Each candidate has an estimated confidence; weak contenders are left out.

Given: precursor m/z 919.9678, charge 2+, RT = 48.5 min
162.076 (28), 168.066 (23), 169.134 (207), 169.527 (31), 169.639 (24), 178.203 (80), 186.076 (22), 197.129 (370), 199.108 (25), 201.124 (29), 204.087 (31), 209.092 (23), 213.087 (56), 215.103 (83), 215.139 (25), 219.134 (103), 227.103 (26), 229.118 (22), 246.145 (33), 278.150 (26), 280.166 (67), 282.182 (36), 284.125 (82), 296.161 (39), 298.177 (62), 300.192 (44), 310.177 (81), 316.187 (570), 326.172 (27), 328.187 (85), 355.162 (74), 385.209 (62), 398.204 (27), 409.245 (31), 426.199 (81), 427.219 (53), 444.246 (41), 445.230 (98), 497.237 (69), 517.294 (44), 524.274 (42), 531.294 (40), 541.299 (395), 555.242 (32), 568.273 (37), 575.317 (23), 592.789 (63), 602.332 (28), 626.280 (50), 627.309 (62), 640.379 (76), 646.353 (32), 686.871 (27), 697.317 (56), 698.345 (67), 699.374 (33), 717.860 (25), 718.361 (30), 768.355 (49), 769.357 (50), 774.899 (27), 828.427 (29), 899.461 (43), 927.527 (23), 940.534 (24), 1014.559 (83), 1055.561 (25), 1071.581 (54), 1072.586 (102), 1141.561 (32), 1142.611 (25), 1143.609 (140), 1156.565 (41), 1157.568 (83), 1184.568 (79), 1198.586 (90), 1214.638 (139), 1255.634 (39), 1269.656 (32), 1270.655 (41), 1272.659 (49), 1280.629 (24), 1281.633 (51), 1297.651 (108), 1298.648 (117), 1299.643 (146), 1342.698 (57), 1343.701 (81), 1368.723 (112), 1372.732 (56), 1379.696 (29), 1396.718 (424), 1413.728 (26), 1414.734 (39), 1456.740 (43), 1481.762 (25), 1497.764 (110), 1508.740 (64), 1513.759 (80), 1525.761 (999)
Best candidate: AAPDAAAEAPKGFTPPTLN
ID confidence: 0.99
Theoretical neutral mass: 1837.9210 Da
Explained intensity: 29%
Cleavages seen: 9 of 18
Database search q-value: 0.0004
Protein match: Photosystem I reaction center subunit II, chloroplastic (LOC112284129, A0A2K1KE00)
Protein's organism: Physcomitrium patens
Neutral mass: 1837.921 Da
Matched peaks: y2-NH3 229.118; y2 246.145; internal TPP-H2O 278.150; internal APD 284.125; internal TPP 296.161; b4 355.162; a5 398.204; internal PPTL 409.245; b5 426.199; y4-NH3 427.219; y4 444.246; b6 497.237; y5-NH3 524.274; internal PKGFT 531.294; y5 541.299; internal PDAAAE 555.242; b7 568.273; b8 697.317; b15^2 698.345; b9 768.355; y8-H2O 828.427; y10 1071.581; b14-H2O 1280.629; b14 1298.648; b14 isotope 1299.643; y13 1342.698; y13 isotope 1343.701; y14-NH3 1396.718; y14 1413.728; y14 isotope 1414.734

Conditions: Sample organism: Physcomitrium patens. Endogenous peptide extraction as described previously; LC-MS/MS on a Q Exactive HF. Recorded for this sample: material: gametophore; extract: endogenous peptides. Protease treatment was omitted before the peptides were measured. Recorded with HCD fragmentation (instrument: Q Exactive HF).